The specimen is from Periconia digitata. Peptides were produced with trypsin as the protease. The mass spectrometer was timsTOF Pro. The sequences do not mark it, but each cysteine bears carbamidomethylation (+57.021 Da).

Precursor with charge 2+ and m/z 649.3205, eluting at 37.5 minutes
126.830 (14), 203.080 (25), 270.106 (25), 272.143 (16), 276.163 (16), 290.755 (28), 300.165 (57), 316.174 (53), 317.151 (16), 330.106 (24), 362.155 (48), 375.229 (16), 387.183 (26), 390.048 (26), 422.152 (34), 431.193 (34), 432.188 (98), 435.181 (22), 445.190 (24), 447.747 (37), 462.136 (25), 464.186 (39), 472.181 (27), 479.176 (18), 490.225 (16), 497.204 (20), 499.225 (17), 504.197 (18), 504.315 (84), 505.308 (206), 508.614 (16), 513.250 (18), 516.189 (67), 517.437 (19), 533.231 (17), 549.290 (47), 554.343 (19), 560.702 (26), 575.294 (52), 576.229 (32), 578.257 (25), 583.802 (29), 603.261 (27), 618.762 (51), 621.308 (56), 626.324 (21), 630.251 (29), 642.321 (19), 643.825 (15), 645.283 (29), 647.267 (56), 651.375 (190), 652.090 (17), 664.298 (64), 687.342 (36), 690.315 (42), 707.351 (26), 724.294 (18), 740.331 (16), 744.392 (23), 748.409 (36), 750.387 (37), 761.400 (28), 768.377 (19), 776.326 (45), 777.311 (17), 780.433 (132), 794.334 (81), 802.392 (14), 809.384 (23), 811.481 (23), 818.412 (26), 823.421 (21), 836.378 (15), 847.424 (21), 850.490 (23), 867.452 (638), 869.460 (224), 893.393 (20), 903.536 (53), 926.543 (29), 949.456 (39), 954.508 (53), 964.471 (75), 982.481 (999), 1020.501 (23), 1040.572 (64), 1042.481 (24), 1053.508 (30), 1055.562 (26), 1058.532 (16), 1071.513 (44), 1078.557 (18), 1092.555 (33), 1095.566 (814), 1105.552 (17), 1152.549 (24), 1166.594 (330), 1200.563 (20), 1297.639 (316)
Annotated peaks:
504.32 → y4
651.38 → y5
780.43 → y6
867.45 → y7
982.48 → y8
1095.57 → y9
1166.59 → y10
583.80 → y10²⁺
203.08 → b2
431.19 → b4
647.27 → b6
794.33 → b7
964.47 → y8-H2O
575.29 → y10-NH3²⁺
776.33 → b7-H2O
1297.64 → parent
387.18 → int ALDS
445.19 → int LDSE
479.18 → int DSEF
Candidates:
1) MALDSEFPFIK - confident, 99%
Mods: none
Elemental formula: C61H92N12O17S
Calculated monoisotopic mass: 1296.6424 Da
Explained intensity: 59%
Cleavages seen: 7 of 10
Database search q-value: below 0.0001
From protein: Vesicular-fusion protein SEC18 (PDIGIT_LOCUS8589, A0A9W4UG11)
Measured neutral mass: 1296.626 Da